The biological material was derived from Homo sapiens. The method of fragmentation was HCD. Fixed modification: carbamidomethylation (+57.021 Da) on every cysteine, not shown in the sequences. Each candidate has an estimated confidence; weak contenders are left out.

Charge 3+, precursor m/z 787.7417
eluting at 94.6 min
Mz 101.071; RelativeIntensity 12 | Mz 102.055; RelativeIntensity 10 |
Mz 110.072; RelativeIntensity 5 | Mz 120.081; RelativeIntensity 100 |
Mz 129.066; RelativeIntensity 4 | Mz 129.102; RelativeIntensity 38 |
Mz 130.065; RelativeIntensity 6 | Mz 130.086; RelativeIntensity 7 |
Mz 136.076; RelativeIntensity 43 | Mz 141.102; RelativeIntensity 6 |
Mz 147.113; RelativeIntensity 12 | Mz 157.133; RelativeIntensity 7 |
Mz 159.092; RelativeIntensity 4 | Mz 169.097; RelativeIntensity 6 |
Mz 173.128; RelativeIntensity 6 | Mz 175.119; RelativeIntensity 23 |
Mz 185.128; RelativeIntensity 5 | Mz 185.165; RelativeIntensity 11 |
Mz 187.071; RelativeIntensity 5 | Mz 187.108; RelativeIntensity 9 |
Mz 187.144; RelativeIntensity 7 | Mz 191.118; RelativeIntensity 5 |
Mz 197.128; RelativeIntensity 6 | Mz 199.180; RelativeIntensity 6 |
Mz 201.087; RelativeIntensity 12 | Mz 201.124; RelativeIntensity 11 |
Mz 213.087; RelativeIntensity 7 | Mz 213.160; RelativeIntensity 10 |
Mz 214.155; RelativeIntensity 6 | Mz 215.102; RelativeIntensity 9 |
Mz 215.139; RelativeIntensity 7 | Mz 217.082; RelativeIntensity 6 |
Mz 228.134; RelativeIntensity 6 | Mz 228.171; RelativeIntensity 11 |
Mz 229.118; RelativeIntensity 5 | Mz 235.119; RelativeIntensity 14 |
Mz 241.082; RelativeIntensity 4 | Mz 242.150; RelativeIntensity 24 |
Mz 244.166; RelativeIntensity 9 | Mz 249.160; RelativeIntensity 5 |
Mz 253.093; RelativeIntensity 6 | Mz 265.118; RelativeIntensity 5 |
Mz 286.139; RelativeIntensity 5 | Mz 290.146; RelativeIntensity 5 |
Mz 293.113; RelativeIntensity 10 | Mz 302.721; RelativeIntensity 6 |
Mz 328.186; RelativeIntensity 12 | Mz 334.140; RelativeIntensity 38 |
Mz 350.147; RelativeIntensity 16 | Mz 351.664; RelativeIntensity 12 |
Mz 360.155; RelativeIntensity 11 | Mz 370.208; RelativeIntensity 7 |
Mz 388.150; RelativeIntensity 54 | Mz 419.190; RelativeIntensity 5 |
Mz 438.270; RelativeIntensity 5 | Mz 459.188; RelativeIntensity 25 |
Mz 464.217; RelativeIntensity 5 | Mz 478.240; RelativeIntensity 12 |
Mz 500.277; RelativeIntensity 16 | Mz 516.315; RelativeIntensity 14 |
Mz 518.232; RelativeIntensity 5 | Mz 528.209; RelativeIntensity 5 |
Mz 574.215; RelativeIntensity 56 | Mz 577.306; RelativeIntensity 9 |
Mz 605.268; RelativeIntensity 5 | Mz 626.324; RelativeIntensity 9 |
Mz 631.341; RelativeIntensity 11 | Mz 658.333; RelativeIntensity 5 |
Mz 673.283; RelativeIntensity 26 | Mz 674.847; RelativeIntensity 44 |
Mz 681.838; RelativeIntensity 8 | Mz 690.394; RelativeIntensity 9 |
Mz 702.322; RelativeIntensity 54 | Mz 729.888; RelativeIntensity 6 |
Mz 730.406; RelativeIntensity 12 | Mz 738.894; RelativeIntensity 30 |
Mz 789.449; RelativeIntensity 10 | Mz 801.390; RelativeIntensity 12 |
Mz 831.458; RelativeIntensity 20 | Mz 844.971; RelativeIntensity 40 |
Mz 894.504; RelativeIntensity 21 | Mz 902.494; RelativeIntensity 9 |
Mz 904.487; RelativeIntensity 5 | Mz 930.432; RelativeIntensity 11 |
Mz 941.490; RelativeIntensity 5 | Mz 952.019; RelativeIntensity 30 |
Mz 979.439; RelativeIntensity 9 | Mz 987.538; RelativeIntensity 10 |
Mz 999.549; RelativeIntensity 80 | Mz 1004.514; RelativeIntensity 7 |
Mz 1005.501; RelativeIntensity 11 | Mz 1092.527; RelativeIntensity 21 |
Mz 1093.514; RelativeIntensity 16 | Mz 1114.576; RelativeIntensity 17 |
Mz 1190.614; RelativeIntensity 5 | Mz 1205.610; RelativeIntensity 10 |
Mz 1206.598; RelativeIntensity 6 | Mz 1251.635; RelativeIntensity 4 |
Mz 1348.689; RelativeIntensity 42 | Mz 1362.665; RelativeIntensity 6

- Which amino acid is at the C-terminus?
  Arginine (R).

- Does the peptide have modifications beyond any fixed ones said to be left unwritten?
  Yep: cyclisation to pyroglutamate on the N-terminus.

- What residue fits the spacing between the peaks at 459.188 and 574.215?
  The spacing comes out at 115.027. That corresponds to aspartate (D), residue mass 115.027.

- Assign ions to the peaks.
  175.119 → y1 +R
516.315 → y4 +EVL
631.341 → y5 +D
730.406 → y6 +V
831.458 → y7 +T
902.494 → y8 +A
999.549 → y9 +P
500.277 → y9 2+
1114.576 → y10 +D
1251.635 → y11 +H
626.324 → y11 2+
1348.689 → y12 +P
674.847 → y12 2+
738.894 → y13 2+ +K
844.971 → y15 2+ +IV
894.504 → y16 2+ +V
952.019 → y17 2+ +D
987.538 → y18 2+ +A
241.082 → b2 +(pyro)-QE
388.150 → b3 +F
459.188 → b4 +A
574.215 → b5 +D
673.283 → b6 +V
1362.665 → b12
681.838 → b12 2+
729.888 → y13-H2O 2+
213.087 → a2
360.155 → a3
141.102 → internal PA-CO
169.097 → internal PA
173.128 → internal TV-CO
185.165 → internal VI-CO
187.071 → internal AD
187.108 → internal DV-CO
201.124 → internal TV
213.160 → internal VI
215.102 → internal DV
228.171 → internal VK
229.118 → internal EV
235.119 → internal PH
253.093 → internal HD
286.139 → internal ADV
328.186 → internal DVI
334.140 → internal FAD
350.147 → internal PHD
478.240 → internal KPHD
101.071 → immonium Q
102.055 → immonium E
110.072 → immonium H
120.081 → immonium F

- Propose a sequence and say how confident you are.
  (pyro)-QEFADVIVKPHDPATVDEVLR
ID confidence: very high

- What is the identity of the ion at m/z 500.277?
  The ion observed at m/z 500.277 is y9 2+. It represents the last 9 residues (PATVDEVLR), charge 2+.